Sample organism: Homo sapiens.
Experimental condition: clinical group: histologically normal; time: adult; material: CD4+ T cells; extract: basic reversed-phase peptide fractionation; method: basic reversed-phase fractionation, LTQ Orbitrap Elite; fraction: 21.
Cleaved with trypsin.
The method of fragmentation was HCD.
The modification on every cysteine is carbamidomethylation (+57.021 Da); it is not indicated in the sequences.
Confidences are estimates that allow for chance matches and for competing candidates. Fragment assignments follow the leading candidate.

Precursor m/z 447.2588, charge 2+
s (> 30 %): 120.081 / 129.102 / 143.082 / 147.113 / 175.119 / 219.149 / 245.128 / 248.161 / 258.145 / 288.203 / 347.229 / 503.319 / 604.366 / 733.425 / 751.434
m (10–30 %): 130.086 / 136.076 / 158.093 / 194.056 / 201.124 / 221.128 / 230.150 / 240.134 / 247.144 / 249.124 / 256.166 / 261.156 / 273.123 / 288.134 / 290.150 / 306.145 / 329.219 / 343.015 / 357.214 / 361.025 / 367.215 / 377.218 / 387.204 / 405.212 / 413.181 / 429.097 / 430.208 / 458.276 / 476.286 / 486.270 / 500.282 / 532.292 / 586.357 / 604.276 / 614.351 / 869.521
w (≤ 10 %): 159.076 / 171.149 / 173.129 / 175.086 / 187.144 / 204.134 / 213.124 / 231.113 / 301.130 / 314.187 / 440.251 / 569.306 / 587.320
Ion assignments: 120.081 [imm(F)]; 129.102 [y1-H2O]; 130.086 [y1-NH3]; 143.082 [b1]; 147.113 [y1]; 159.076 [int(TG)]; 173.129 [int(VT-CO)]; 201.124 [int(VT)]; 221.128 [int(FT-CO)]; 230.150 [y2-H2O]; 231.113 [int(FT-H2O)]; 240.134 [int(TGV-H2O)]; 248.161 [y2]; 249.124 [int(FT)]; 256.166 [int(GVV)]; 258.145 [int(TGV)]; 288.134 [int(FTG-H2O)]; 290.150 [b2]; 306.145 [int(FTG)]; 329.219 [y3-H2O]; 347.229 [y3]; 357.214 [int(TGVV)]; 367.215 [y7-H2O(2+)]; 405.212 [int(FTGV)]; 430.208 [b4-H2O]; 503.319 [y5]; 586.357 [y6-H2O]; 604.366 [y6]; 733.425 [y7-H2O]; 751.434 [y7]
Proposed sequence: [Carbamyl]-VFTGVVTK [firm]
Modifications: carbamylation on the N-terminus
Calculated mass: 892.5018 Da
Mass error: +1.4 ppm
Intensity explained: 64%
Bond coverage: 6 of 7
Organism: Homo sapiens
Stretches of unproven order: G4-V5